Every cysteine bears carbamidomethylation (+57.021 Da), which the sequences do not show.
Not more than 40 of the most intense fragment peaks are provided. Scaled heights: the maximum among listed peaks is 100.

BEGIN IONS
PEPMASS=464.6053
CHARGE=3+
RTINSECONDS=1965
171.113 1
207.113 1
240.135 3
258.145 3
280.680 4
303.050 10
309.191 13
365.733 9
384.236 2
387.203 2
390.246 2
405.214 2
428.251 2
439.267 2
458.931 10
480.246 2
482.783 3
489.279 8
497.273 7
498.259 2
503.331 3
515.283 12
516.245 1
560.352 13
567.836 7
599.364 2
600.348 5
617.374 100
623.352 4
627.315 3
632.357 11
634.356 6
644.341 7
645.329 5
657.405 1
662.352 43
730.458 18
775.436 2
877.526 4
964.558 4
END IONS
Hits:
1. KEGLSFLGGLRSK [0.99]
Modifications: none
Formula: C62H106N18O18
Calculated monoisotopic mass: 1390.7932 Da
Precursor error: +0.6 ppm
Ion assignments: 171.113 [int. GL], 240.135 [b2-H2O], 258.145 [b2], 280.680 [y5++], 309.191 [y6++], 365.733 [y7++], 384.236 [int. GGLR], 390.246 [y3], 405.214 [int. GLSF], 428.251 [b4], 439.267 [y8++], 458.931 [prec-NH3+++], 482.783 [y9++], 497.273 [b5-H2O], 498.259 [b5-NH3], 503.331 [y4], 515.283 [b5], 560.352 [y5], 567.836 [y11++], 599.364 [y6-H2O], 600.348 [y6-NH3], 617.374 [y6], 623.352 [b12++], 632.357 [y12++], 634.356 [a6], 644.341 [b6-H2O], 645.329 [b6-NH3], 662.352 [b6], 730.458 [y7], 775.436 [b7], 877.526 [y8], 964.558 [y9]

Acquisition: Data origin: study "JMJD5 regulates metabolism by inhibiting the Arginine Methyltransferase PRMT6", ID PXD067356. Organisms in this study: Homo sapiens and Mus musculus. Recorded for this sample: genotype: JMJD5 catalytically dead mutant. The digesting enzyme was trypsin. Recorded with HCD fragmentation (instrument: Orbitrap Fusion Lumos).